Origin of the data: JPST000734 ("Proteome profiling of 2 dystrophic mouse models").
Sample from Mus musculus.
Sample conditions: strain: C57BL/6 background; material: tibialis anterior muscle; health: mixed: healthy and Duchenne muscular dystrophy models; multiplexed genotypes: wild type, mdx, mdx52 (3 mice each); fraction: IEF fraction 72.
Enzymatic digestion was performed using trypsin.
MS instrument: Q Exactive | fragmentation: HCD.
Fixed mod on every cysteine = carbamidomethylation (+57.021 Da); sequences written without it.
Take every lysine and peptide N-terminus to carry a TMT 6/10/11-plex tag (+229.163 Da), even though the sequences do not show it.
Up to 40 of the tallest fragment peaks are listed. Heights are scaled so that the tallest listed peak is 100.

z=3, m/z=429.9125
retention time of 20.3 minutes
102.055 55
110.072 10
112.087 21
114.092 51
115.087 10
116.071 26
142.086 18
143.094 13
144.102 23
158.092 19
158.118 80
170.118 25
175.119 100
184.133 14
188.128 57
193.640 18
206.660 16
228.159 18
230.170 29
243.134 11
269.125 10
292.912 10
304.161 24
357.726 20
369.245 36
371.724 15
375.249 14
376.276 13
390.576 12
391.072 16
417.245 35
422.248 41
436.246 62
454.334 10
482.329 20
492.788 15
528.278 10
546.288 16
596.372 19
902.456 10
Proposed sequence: RLNEELER 0.50 or RINEEIER 0.50
Annotated peaks for the leading candidate:
| m/z | ion |
|---|---|
| 175.119 | y1 +R |
| 304.161 | y2 +E |
| 417.245 | y3 +L |
| 546.288 | y4 +E |
| 902.456 | y7 +LNE |
| 193.640 | b1²⁺ +R |
| 371.724 | b4²⁺ +LNE |
| 436.246 | b5²⁺ +E |
| 492.788 | b6²⁺ +L |
| 158.092 | y1-NH3 |
| 528.278 | y4-H2O |
| 482.329 | b2-NH3 |
| 596.372 | b3-NH3 |
| 102.055 | imm(E) |
| 112.087 | imm(R-NH3) |
| 230.170 | whole tag |